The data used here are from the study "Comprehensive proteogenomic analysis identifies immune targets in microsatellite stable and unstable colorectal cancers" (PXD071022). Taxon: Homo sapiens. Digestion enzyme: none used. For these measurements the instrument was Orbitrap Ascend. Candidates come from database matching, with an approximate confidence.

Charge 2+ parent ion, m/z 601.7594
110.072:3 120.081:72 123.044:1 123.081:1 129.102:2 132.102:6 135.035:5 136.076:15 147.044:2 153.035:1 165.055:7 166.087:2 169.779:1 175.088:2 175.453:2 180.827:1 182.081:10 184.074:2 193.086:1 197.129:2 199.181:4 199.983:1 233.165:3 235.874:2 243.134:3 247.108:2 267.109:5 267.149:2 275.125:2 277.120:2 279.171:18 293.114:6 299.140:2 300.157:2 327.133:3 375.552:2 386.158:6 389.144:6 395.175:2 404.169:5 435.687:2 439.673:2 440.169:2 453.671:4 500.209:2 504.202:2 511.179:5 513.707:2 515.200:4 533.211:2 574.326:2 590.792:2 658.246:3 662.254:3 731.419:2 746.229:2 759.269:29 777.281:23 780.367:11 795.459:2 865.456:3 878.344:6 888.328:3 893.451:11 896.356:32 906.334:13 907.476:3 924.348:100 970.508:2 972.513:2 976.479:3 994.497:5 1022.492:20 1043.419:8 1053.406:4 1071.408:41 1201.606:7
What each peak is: y1 +L (132.102), y2 +F (279.171), b2 +EH (267.109), b3 +H (404.169), b4 +E (533.211), b5 +E (662.254), b6 +D (777.281), b6²⁺ (389.144), b7 +F (924.348), b8 +F (1071.408), b3-H2O (386.158), b4-H2O (515.200), b6-H2O (759.269), b7-H2O (906.334), b7-H2O²⁺ (453.671), b8-H2O (1053.406), a7 (896.356), a8 (1043.419), int(HH) (275.125), int(HEED) (511.179), imm(H) (110.072), imm(F) (120.081)
Call: EHHEEDFFL (99%)
Formula: C55H71N13O18
Matched intensity: 67%
Protein match: Gamma-aminobutyric acid receptor-associated protein (GABARAP, O95166)
Residues: 97-105
Order not shown by the fragments: E1-H2